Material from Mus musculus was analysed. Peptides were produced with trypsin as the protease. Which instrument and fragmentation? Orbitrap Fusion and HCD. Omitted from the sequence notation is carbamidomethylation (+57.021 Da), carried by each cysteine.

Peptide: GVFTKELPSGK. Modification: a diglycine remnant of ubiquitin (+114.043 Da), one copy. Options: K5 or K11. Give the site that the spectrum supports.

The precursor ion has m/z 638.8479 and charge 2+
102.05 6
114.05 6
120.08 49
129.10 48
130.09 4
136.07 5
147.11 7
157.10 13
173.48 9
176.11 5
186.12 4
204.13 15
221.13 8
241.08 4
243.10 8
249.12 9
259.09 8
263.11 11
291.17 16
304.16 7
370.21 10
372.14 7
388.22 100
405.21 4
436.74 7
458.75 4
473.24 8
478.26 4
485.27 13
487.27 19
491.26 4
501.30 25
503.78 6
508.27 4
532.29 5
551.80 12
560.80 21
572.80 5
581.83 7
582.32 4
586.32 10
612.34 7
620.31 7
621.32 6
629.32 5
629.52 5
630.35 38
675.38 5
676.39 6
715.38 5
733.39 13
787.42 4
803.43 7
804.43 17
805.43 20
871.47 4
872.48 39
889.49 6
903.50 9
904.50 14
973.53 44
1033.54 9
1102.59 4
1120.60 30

With the modification at K5, the peptide reads GVFTK[GG]ELPSGK. y2 at 204.13, y3 at 291.17 and y5 at 501.30: consistent with K5, not with K11.

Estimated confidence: secure, 99%
Fragment assignments:
| m/z | ion |
|---|---|
| 102.05 | imm(E) |
| 120.08 | imm(F) |
| 129.10 | a2 |
| 130.09 | y1-NH3 |
| 147.11 | y1 |
| 157.10 | b2 |
| 186.12 | y2-H2O |
| 204.13 | y2 |
| 221.13 | FT-CO internal |
| 249.12 | FT internal |
| 291.17 | y3 |
| 304.16 | b3 |
| 370.21 | y4-H2O |
| 388.22 | y4 |
| 405.21 | b4 |
| 436.74 | y7++ |
| 478.26 | y8-H2O++ |
| 485.27 | K[GG]EL internal |
| 487.27 | y8++ |
| 491.26 | FTK[GG] internal |
| 501.30 | y5 |
| 551.80 | y9-H2O++ |
| 560.80 | y9++ |
| 582.32 | K[GG]ELP internal |
| 586.32 | TK[GG]EL internal |
| 612.34 | y6-H2O |
| 620.31 | FTK[GG]E internal |
| 630.35 | y6 |
| 871.47 | b7-H2O |
| 872.48 | y7 |
| 889.49 | b7 |
| 973.53 | y8 |
| 1102.59 | y9-H2O |
| 1120.60 | y9 |